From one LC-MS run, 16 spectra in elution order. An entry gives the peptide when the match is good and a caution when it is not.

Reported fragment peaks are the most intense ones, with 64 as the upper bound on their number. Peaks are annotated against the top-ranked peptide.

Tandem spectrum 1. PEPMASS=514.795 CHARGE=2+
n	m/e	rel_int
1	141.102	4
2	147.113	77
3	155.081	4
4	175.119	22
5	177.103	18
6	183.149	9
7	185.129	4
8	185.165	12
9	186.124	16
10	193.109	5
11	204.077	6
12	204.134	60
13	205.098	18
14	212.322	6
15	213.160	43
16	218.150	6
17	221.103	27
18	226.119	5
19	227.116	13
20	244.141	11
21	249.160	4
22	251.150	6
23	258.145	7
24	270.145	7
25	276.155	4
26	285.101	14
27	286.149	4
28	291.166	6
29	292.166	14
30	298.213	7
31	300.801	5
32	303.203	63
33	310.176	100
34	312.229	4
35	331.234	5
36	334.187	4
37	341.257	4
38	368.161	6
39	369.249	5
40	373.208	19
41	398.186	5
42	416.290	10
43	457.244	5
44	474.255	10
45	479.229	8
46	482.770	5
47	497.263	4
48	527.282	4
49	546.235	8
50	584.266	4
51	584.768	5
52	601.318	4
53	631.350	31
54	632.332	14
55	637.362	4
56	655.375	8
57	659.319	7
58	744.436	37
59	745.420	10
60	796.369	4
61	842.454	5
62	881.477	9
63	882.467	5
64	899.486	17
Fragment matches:
m/z 147.113: y1
m/z 276.155: y2
m/z 373.208: y3
m/z 474.255: y4
m/z 632.332: y6
m/z 745.420: y7
m/z 842.454: y8
m/z 899.486: y9
m/z 186.124: b2
m/z 655.375: b7
m/z 881.477: b9
m/z 258.145: y2-H2O
m/z 527.282: y5-H2O
m/z 882.467: y9-NH3
m/z 637.362: b7-H2O
m/z 270.145: int ATP
Best match: KGPISATPEK with an M+1 precursor (near certain, 99%)
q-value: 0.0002
Precursor neutral mass: 1027.575 Da (M+1 peak)

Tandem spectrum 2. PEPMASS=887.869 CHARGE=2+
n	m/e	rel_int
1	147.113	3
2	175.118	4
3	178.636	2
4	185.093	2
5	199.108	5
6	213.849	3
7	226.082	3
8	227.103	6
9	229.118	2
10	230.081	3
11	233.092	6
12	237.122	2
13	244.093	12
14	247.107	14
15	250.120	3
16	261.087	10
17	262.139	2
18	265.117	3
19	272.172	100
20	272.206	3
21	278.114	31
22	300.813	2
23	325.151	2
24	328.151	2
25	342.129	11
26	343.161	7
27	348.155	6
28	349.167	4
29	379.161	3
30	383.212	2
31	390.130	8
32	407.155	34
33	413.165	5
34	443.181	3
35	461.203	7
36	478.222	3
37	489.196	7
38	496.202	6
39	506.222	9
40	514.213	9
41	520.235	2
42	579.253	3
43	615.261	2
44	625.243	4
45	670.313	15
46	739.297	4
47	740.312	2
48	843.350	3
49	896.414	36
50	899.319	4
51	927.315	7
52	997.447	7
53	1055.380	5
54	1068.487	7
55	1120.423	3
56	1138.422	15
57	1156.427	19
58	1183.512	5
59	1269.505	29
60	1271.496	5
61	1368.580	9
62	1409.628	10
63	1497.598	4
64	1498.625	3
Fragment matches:
m/z 147.113: y1
m/z 262.139: y2
m/z 349.167: y3
m/z 478.222: y4
m/z 579.253: y5
m/z 739.297: y6
m/z 899.319: y7
m/z 1156.427: y9
m/z 1269.505: y10
m/z 1368.580: y11
m/z 1497.598: y12
m/z 278.114: b2
m/z 407.155: b3
m/z 506.222: b4
m/z 1138.422: y9-H2O
m/z 740.312: y12-H2O++
m/z 261.087: b2-NH3
m/z 390.130: b3-NH3
m/z 489.196: b4-NH3
m/z 250.120: a2
m/z 379.161: a3
m/z 325.151: int NEV-H2O
m/z 343.161: int NEV
Best match: YNEVLT(+27.99)QC(+57.02)C(+57.02)TESDK (long shot, 35%) / YNEVLTQC(+57.02)C(+57.02)T(+27.99)ESDK (long shot, 30%)
Precursor neutral mass: 1773.723 Da

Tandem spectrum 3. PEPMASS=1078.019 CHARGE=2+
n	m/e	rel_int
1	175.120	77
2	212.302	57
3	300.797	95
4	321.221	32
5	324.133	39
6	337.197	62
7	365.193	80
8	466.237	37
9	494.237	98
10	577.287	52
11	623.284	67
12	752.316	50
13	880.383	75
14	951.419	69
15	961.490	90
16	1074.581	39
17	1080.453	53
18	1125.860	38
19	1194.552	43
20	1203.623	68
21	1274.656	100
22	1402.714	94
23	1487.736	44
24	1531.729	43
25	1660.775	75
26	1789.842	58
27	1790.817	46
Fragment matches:
m/z 175.120: y1
m/z 577.287: y5
m/z 961.490: y9
m/z 1074.581: y10
m/z 1203.623: y11
m/z 1274.656: y12
m/z 1402.714: y14
m/z 1531.729: y15
m/z 1660.775: y16
m/z 1789.842: y17
m/z 365.193: b4
m/z 494.237: b5
m/z 623.284: b6
m/z 752.316: b7
m/z 880.383: b9
m/z 951.419: b10
m/z 1080.453: b11
m/z 337.197: a4
m/z 466.237: a5
Best match: GIGHEEEGAAEIGVVETTAER with an M+1 precursor (near certain, 99%)
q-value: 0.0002
Precursor neutral mass: 2154.023 Da (M+1 peak)

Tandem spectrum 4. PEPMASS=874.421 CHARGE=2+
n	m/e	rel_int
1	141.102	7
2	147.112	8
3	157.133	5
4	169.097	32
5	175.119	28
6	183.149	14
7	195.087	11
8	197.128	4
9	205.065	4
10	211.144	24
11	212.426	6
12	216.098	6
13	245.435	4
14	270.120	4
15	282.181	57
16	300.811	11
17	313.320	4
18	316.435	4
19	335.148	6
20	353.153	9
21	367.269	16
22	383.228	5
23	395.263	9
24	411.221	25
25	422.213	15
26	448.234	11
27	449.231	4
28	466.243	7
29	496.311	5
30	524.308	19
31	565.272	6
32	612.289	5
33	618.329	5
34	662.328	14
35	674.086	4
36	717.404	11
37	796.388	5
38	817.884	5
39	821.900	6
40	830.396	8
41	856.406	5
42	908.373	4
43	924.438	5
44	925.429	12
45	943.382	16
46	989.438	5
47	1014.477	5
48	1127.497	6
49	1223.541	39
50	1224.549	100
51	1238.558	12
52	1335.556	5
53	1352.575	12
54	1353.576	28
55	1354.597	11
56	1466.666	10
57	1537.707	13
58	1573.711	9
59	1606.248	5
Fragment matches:
m/z 175.119: y1
m/z 335.148: y2
m/z 448.234: y3
m/z 796.388: y6
m/z 925.429: y7
m/z 1127.497: y9
m/z 1224.549: y10
m/z 1353.576: y11
m/z 1466.666: y12
m/z 1537.707: y13
m/z 817.884: y14++
m/z 211.144: b2
m/z 282.181: b3
m/z 395.263: b4
m/z 524.308: b5
m/z 1573.711: b14
m/z 1335.556: y11-H2O
m/z 183.149: a2
m/z 367.269: a4
m/z 496.311: a5
m/z 141.102: int PA-CO
m/z 169.097: int PA
m/z 411.221: int PAIE
Best match: LPAIEPSDQ(+0.98)GQYLC(+57.02)R (likely, 80%) / LPAIEPSDQGQ(+0.98)YLC(+57.02)R (long shot, 5%)
Taxon: Rattus norvegicus
Precursor neutral mass: 1746.827 Da

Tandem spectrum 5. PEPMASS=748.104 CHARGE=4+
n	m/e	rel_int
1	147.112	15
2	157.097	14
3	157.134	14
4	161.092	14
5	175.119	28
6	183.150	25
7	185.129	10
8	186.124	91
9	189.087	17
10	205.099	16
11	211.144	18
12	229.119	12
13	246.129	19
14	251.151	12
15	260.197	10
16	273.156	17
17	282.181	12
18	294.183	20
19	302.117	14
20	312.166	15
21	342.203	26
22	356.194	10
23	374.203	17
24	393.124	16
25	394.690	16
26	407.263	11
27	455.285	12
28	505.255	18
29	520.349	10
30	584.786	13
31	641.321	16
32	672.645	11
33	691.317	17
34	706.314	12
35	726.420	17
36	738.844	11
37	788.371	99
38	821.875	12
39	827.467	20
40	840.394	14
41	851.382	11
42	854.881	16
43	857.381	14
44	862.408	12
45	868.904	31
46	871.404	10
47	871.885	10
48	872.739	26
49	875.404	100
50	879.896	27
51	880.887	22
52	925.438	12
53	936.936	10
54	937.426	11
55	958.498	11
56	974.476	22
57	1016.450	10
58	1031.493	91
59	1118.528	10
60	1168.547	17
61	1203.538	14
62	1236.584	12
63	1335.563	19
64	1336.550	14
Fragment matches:
m/z 175.119: y1
m/z 505.255: y4
m/z 691.317: y6
m/z 788.371: y7
m/z 394.690: y7++
m/z 875.404: y8
m/z 974.476: y9
m/z 1031.493: y10
m/z 1168.547: y11
m/z 584.786: y11++
m/z 641.321: y12++
m/z 851.382: y16++
m/z 879.896: y17++
m/z 1016.450: y19++
m/z 1203.538: y23++
m/z 840.394: y24+++
m/z 872.739: y25+++
m/z 189.087: b2
m/z 374.203: b4
m/z 726.420: b8
m/z 827.467: b9
m/z 958.498: b10
m/z 1118.528: b11
m/z 854.881: b17++
m/z 672.645: b20+++
m/z 857.381: y8-H2O
m/z 356.194: b4-H2O
m/z 161.092: a2
m/z 157.097: int GV
m/z 157.134: int IA-CO
m/z 183.150: int PI-CO
m/z 185.129: int IA
m/z 186.124: int GK
m/z 211.144: int PI
m/z 229.119: int DL
m/z 251.151: int LH
m/z 273.156: int SGK
m/z 282.181: int PIA
m/z 393.124: int TMC(+57.02)
Best match: TSGKPIAATMC(+57.02)IGPEGDLHGVSPGEC(+57.02)AVR, carrying a sodium ion in place of a proton (+21.982 Da) at an undetermined site (very likely, 90%)
Precursor neutral mass: 2988.387 Da

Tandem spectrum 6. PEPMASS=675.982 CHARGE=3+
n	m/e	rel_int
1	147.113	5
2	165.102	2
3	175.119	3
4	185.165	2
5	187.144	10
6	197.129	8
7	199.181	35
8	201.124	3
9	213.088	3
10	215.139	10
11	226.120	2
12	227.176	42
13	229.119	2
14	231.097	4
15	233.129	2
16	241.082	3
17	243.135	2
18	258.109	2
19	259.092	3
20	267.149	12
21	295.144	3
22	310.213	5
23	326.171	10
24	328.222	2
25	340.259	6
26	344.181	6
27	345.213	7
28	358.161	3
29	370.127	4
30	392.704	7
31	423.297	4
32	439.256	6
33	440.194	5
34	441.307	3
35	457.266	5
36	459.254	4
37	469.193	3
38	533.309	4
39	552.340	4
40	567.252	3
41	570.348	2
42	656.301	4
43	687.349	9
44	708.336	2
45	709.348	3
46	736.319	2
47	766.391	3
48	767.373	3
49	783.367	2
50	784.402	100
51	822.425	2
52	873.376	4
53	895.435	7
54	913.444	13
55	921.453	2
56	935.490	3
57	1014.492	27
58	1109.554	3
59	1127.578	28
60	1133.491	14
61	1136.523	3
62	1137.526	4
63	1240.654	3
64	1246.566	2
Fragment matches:
m/z 147.113: y1
m/z 736.319: y5
m/z 873.376: y6
m/z 1133.491: y8
m/z 567.252: y8++
m/z 1246.566: y9
m/z 295.144: b2
m/z 1136.523: b9-NH3
m/z 267.149: a2
m/z 1137.526: b9-NH3 13C
Best match: FFQEEVIPYHEEW(+15.99)EK (long shot, 35%)
Precursor neutral mass: 2024.924 Da

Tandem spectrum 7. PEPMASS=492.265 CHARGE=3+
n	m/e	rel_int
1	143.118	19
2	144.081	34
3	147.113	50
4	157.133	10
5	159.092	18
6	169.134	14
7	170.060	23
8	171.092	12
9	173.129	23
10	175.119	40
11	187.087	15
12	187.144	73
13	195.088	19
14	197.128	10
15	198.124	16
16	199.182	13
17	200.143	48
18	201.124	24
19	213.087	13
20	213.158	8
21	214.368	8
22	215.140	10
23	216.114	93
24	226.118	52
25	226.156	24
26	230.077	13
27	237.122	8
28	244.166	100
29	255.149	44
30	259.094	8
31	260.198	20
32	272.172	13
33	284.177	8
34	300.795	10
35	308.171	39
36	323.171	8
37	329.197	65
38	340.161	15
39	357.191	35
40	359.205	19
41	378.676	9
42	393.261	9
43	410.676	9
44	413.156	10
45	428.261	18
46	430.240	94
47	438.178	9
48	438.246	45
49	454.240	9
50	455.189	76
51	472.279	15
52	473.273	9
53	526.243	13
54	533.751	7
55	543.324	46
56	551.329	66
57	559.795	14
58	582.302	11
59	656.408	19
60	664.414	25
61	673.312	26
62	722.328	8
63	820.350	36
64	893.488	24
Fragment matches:
m/z 147.113: y1
m/z 244.166: y2
m/z 438.246: y4
m/z 551.329: y5
m/z 664.414: y6
m/z 893.488: y8
m/z 559.795: y10++
m/z 357.191: b2
m/z 454.240: b3
m/z 582.302: b4
m/z 226.156: y2-H2O
m/z 216.114: a1
m/z 329.197: a2
m/z 308.171: int LGH
m/z 340.161: int PQN
m/z 455.189: int PQND
m/z 159.092: imm(W)
Best match: (+57.02)-WIPQNDLLGHPK (long shot, 25%) / (+57.02)-WLPQNDLLGHPK (long shot, 25%) / (+57.02)-WLPQNDILGHPK (long shot, 25%)
Precursor neutral mass: 1473.773 Da

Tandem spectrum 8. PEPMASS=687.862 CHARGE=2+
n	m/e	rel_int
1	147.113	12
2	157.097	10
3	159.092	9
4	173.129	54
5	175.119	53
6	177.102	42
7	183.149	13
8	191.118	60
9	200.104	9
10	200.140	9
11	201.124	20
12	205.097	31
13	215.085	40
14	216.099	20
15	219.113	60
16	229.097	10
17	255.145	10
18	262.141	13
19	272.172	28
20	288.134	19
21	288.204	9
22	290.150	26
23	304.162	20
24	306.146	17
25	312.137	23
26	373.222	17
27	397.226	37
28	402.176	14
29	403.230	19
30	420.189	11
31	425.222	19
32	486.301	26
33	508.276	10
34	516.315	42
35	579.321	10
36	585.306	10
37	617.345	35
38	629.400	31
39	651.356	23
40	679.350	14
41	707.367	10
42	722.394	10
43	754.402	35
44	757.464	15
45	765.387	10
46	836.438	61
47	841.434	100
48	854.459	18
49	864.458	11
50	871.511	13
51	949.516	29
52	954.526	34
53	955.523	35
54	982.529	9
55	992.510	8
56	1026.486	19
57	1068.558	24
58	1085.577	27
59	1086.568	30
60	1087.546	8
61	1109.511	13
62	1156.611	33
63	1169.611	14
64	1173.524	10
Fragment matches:
m/z 175.119: y1
m/z 304.162: y2
m/z 403.230: y3
m/z 516.315: y4
m/z 629.400: y5
m/z 757.464: y6
m/z 1085.577: y9
m/z 1156.611: y10
m/z 219.113: b2
m/z 290.150: b3
m/z 1068.558: y9-NH3
m/z 191.118: a2
m/z 679.350: precursor-NH3++
Best match: AFAMT(-18.01)NQILVER (very likely, 90%)
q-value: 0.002
Taxon: Rattus norvegicus
Precursor neutral mass: 1373.709 Da

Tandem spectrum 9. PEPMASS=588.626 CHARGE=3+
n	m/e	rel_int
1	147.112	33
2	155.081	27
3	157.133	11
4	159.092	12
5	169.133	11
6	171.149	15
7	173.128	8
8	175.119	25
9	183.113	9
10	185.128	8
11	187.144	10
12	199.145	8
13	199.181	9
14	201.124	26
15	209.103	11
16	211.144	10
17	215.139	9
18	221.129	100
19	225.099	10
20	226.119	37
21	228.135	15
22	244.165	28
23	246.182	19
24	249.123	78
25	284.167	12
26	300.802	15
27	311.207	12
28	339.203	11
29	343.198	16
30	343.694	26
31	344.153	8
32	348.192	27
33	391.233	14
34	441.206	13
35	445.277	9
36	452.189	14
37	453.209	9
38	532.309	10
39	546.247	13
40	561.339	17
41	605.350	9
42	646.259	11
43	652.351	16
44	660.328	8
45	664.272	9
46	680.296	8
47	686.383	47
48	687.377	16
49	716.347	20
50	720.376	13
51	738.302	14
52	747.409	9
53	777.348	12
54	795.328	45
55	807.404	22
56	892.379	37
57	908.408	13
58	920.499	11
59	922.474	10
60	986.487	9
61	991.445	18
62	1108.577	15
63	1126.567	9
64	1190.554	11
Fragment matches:
m/z 147.112: y1
m/z 246.182: y2
m/z 445.277: y4
m/z 532.309: y5
m/z 686.383: y7
m/z 343.694: y7++
m/z 664.272: b5
m/z 777.348: b6
m/z 892.379: b7
m/z 991.445: b8
m/z 646.259: b5-H2O
Best match: (+27.99)-TYFSHIDVSPGSAQVK (likely, 70%) / TYFS(+27.99)HIDVSPGSAQVK (long shot, 10%) / T(+27.99)YFSHIDVSPGSAQVK (long shot, 5%)
Precursor neutral mass: 1762.856 Da

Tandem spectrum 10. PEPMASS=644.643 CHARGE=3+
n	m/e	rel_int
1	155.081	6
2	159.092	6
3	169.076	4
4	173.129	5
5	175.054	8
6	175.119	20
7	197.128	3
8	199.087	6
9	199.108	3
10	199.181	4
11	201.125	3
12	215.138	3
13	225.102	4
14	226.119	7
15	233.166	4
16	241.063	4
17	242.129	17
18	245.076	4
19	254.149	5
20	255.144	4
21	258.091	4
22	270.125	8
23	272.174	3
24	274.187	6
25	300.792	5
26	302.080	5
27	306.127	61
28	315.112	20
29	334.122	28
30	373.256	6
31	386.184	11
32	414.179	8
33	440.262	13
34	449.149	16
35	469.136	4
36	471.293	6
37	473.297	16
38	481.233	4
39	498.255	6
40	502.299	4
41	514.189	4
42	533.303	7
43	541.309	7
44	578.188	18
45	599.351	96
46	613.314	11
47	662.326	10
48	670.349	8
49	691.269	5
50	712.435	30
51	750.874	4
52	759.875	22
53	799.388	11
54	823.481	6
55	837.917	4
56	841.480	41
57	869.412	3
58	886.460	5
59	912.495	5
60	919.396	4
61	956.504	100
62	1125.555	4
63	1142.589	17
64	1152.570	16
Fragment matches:
m/z 175.119: y1
m/z 272.174: y2
m/z 440.262: y4
m/z 541.309: y5
m/z 670.349: y6
m/z 799.388: y7
m/z 759.875: y14++
m/z 837.917: y16++
m/z 258.091: b2
m/z 315.112: b3
m/z 414.179: b4
m/z 919.396: b9
m/z 255.144: y2-NH3
m/z 498.255: y9-H2O++
m/z 750.874: y14-H2O++
m/z 386.184: a4
Best match: C(+57.02)PGVPSGLETLEETPAPR + a sodium ion in place of a proton (+21.982 Da) (site open) (very likely, 90%)
Taxon: Rattus norvegicus
Precursor neutral mass: 1930.907 Da

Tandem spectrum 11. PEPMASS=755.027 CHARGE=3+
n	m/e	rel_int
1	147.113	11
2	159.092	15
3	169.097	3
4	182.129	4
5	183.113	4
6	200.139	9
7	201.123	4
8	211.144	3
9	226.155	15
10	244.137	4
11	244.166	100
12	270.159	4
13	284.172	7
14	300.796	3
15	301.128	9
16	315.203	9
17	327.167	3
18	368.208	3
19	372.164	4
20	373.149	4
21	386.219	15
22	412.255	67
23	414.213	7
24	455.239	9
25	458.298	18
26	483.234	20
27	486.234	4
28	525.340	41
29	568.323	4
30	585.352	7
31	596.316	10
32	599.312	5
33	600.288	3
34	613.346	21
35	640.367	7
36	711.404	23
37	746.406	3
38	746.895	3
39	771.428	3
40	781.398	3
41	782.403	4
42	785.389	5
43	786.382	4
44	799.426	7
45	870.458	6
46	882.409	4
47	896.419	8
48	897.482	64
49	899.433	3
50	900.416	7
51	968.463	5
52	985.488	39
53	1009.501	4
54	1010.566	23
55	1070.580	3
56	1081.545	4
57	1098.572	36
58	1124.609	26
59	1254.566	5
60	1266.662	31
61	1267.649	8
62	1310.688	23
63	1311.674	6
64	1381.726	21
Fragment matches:
m/z 147.113: y1
m/z 284.172: y2
m/z 599.312: y5
m/z 785.389: y6
m/z 900.416: y7
m/z 1254.566: y11
m/z 781.398: b6
m/z 896.419: b7
m/z 1009.501: b8
m/z 882.409: y7-H2O
m/z 159.092: imm(W)
Best match: KYFDQVDISN(-17.03)GLDWSLDHK (long shot, 35%)
Precursor neutral mass: 2262.059 Da

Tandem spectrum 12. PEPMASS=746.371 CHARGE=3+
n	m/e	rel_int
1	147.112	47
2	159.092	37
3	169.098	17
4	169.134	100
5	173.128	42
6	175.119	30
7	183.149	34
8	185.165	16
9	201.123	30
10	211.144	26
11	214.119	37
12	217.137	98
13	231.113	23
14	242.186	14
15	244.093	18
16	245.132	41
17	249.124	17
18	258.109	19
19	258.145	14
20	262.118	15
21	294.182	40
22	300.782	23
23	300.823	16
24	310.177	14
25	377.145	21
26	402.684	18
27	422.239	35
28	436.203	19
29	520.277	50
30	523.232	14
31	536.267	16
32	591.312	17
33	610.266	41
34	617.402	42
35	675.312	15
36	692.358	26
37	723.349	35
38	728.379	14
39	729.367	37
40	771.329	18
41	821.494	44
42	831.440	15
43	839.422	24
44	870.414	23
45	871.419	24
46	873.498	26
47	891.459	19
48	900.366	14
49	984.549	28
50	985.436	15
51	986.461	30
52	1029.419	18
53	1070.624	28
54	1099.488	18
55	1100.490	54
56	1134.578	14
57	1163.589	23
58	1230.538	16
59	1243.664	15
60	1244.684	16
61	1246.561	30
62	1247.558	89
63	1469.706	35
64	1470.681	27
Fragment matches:
m/z 147.112: y1
m/z 294.182: y2
m/z 617.402: y5
m/z 821.494: y7
m/z 984.549: y8
m/z 201.123: b2
m/z 402.684: b7++
m/z 173.128: a2
Best match: SLHEAHEFSNTYGFPIIFK (very likely, 90%)
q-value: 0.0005
Taxon: Rattus norvegicus
Precursor neutral mass: 2236.091 Da
Specificity: one end was not made by the enzyme

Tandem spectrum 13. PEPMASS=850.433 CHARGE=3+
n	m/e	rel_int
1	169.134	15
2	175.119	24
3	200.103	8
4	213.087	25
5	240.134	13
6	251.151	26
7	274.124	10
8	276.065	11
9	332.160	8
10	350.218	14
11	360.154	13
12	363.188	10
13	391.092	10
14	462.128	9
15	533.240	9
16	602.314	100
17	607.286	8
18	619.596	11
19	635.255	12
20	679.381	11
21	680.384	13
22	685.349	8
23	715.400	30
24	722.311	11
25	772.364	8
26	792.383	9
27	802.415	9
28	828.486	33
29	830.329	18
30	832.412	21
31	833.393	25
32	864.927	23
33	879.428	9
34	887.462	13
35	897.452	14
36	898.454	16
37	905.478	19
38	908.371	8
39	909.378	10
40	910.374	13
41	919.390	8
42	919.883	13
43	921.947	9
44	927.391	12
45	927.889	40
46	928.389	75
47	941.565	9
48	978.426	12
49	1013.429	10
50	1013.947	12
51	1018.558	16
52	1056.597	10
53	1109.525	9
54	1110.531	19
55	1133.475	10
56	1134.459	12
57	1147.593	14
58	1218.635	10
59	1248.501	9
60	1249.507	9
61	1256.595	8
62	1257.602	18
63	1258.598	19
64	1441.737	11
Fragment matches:
m/z 363.188: y3
m/z 602.314: y6
m/z 715.400: y7
m/z 828.486: y8
m/z 941.565: y9
m/z 1056.597: y10
m/z 792.383: b7
m/z 905.478: b8
m/z 1018.558: b9
m/z 1147.593: b10
m/z 1218.635: b11
m/z 240.134: b2-NH3
m/z 887.462: b8-H2O
m/z 391.092: int DC(+57.02)D
m/z 462.128: int ADC(+57.02)D
Best match: AK(+57.02)VYEGSILEADC(+57.02)DILIPAASEK (toss-up, 60%) / (+57.02)-AKVYEGSILEADC(+57.02)DILIPAASEK (long shot, 10%)
Precursor neutral mass: 2548.277 Da

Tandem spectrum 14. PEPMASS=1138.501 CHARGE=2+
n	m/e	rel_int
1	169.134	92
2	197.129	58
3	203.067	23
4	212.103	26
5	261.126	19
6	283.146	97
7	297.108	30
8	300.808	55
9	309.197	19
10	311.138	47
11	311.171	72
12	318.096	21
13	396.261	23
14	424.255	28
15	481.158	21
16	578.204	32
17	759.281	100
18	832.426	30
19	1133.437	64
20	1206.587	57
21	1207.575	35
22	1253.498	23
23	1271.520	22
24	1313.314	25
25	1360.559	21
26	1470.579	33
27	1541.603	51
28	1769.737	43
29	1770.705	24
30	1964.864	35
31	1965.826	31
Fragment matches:
m/z 297.108: y2
m/z 759.281: y6
m/z 1133.437: y9
m/z 1470.579: y12
m/z 1541.603: y13
m/z 1964.864: y17
m/z 311.138: b2
m/z 481.158: y4-H2O
m/z 283.146: a2
m/z 311.171: int PVN
m/z 424.255: int PVNI
m/z 578.204: int PYSDD
Best match: YFPVNIAAEHPNYPYSDDY with an M+1 precursor (likely, 80%) / YFPVN(+0.98)IAAEHPNYPYSDDY (long shot, 5%)
Precursor neutral mass: 2274.987 Da (M+1 peak)

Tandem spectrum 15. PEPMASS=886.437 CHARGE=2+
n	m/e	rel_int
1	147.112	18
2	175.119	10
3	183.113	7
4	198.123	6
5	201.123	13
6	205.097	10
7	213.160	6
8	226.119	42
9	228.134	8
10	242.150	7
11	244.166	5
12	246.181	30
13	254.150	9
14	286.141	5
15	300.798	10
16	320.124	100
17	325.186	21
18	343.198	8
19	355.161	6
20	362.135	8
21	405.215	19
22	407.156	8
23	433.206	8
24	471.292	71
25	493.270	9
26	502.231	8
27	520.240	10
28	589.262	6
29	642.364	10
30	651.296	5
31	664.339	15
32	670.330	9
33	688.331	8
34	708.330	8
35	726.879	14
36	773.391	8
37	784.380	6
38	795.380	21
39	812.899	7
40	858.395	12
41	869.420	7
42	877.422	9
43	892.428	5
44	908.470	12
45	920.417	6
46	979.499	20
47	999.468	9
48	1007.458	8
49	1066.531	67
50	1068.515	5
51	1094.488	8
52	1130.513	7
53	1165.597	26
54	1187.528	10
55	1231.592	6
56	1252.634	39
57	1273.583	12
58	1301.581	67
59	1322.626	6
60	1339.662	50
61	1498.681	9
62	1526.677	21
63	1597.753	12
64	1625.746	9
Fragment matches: no assignments
Best match: unknown
Precursor neutral mass: 1770.859 Da

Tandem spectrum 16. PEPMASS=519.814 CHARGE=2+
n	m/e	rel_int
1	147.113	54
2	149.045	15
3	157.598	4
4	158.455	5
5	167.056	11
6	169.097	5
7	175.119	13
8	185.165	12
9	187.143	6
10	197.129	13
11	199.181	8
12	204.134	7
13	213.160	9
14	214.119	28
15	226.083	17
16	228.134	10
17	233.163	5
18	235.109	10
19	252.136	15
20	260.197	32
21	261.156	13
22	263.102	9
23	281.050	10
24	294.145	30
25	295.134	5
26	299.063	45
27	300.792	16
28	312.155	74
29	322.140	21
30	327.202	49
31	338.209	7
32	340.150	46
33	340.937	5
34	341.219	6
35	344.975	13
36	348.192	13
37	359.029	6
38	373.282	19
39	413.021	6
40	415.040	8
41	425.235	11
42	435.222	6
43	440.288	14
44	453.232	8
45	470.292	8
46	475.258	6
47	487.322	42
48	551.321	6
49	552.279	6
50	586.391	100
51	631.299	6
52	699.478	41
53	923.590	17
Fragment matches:
m/z 147.113: y1
m/z 260.197: y2
m/z 373.282: y3
m/z 487.322: y4
m/z 586.391: y5
m/z 699.478: y6
m/z 923.590: y8
m/z 340.150: b3
m/z 453.232: b4
m/z 470.292: y4-NH3
m/z 322.140: b3-H2O
m/z 435.222: b4-H2O
m/z 312.155: a3
m/z 185.165: int IV-CO
m/z 213.160: int IV
m/z 214.119: int VN
m/z 228.134: int NL
m/z 327.202: int IVN
m/z 338.209: int Q(-17.03)LI
m/z 341.219: int NLL
m/z 440.288: int LIVN
Best match: DQ(-17.03)LIVNLLK (likely, 65%)
Precursor neutral mass: 1037.613 Da

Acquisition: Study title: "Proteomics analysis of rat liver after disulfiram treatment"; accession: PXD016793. Organism: Rattus norvegicus. Proteolysis: trypsin. Recorded with HCD fragmentation (instrument: Q Exactive).